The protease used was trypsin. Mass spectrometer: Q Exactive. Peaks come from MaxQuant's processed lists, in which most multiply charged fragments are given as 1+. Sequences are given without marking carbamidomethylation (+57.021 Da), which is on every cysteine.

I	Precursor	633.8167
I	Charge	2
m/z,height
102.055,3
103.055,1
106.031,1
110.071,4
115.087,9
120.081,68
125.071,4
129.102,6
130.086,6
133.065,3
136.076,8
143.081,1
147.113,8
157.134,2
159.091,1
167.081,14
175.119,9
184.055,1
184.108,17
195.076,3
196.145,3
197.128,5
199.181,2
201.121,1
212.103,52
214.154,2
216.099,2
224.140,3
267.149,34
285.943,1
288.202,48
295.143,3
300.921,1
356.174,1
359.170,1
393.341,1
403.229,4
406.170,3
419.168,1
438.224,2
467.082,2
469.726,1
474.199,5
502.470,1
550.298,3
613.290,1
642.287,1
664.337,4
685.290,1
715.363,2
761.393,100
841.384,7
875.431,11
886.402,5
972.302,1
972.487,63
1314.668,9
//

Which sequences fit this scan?
  FFPNPNFDLR | 99%

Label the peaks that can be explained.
[(175.119, "y1"), (288.202, "y2"), (403.229, "y3"), (550.298, "y4"), (664.337, "y5"), (761.393, "y6"), (875.431, "y7"), (438.224, "y7²⁺"), (972.487, "y8"), (295.143, "b2"), (267.149, "a2"), (184.108, "internal PN-CO"), (212.103, "internal PN"), (359.170, "internal FPN"), (474.199, "internal PNFD"), (685.290, "internal PNPNFD"), (120.081, "imm F")]

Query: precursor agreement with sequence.
The computed m/z is 633.8169; the error is therefore -0.4 ppm.

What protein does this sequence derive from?
Sodium/potassium-transporting ATPase subunit beta (atp1b4, E7F9R1), residues 275 to 284.

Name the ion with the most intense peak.
The peak at m/z 761.393 is y6: the last 6 residues (PNFDLR), charge 1+.